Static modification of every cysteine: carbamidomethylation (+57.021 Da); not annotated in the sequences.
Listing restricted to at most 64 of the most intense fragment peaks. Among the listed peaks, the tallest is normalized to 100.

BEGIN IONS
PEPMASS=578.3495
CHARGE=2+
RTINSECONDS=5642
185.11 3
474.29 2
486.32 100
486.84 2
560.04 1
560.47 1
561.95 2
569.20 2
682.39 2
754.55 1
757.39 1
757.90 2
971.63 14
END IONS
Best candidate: AIPAELSTILK [weak]
Measured neutral mass: 1154.684 Da
Labelled peaks:
- 486.32: y9++
- 971.63: y9+
- 185.11: b2+
- 569.20: p-H2O++
- 682.39: b7+
- 474.29: y4+

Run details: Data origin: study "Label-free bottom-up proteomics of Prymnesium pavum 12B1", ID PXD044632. The sample analysed here came from Prymnesium parvum. Recorded for this sample: strain: 12B1; material: lyophilized cell pellet; extract: tryptic peptides (urea/SDS lysate). Digestion: trypsin. MS2 spectra: CID, acquired on Orbitrap Fusion. Fragment tolerance: 0.5 m/z.